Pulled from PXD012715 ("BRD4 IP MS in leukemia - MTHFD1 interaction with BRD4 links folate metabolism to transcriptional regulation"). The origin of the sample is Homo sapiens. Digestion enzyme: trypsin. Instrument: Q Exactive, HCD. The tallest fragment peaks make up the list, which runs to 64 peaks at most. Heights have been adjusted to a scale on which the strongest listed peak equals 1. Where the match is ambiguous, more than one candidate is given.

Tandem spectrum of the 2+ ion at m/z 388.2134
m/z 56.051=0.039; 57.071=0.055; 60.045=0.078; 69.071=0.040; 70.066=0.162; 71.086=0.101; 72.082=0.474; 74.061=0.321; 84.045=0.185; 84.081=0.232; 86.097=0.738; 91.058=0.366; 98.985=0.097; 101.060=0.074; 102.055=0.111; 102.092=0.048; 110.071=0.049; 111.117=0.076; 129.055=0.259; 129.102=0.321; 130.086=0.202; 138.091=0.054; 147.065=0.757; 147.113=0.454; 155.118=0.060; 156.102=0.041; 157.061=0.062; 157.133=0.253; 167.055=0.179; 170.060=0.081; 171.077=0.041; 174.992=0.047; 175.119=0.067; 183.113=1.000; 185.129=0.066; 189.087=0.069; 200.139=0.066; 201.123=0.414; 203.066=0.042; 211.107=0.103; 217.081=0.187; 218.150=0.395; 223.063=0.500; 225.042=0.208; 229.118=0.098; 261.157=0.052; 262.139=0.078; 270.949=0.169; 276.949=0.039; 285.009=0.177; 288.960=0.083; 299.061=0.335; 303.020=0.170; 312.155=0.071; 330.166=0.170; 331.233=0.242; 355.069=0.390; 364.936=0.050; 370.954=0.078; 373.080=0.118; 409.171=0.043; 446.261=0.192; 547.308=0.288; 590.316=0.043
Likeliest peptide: VETADLK
Estimated probability: 30%
Could also be: none
Measured neutral mass: 774.412 Da
Assigned peaks:
| m/z | ion |
|---|---|
| 147.113 | y1 |
| 446.261 | y4 |
| 547.308 | y5 |
| 229.118 | b2 |
| 330.166 | b3 |
| 129.102 | y1-H2O |
| 130.086 | y1-NH3 |
| 211.107 | b2-H2O |
| 312.155 | b3-H2O |
| 201.123 | a2 |
| 72.082 | immonium V |
| 74.061 | immonium T |
| 84.045 | immonium E-H2O |
| 84.081 | immonium K-NH3 |
| 86.097 | immonium L/I |
| 102.055 | immonium E |